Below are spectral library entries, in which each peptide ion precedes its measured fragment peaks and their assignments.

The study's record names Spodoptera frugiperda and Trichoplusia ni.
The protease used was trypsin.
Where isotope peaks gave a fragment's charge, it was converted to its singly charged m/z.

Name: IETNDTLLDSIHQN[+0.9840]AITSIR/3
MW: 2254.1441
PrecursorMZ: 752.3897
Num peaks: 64
110.072 29 imm(H)
120.081 33
129.102 24
130.087 11
136.076 26
147.113 18
173.128 11 int SI-CO
175.119 26 y(1)
183.055 7
183.150 6
187.144 8
194.093 35
197.129 8
199.181 8 int LL-CO
201.123 13 int SI
213.087 7
215.139 84 a(2)
216.098 12 int TN
227.175 8 int LL
228.135 10
229.118 6 int LD
230.078 7 int ND
233.164 7
243.109 6
243.134 52 b(2)
261.159 8
313.113 7 int TND-H2O
327.130 9
331.125 16 int TND
341.159 11
368.193 13
369.154 7
375.235 9 y(3)
386.202 7
389.149 8
414.161 7
432.174 7 int TNDT
442.157 6
476.283 17 y(4)
527.243 7
589.371 7 y(5)
648.340 10
660.405 26 y(6)
675.325 8
734.421 23
734.893 20 y(13) 2+
775.432 27 y(7)
803.450 9
830.447 9
859.443 14
903.491 38 y(8)
933.470 9
1040.549 100 y(9)
1126.604 7
1136.607 12 y(10)-NH3
1153.628 6 y(10)
1240.661 37 y(11)
1355.689 48 y(12)
1468.777 20 y(13)
1581.856 24 y(14)
1682.911 16 y(15)
1797.926 13 y(16)
1911.978 6 y(17)
2013.023 18 y(18)
P(correct): 99%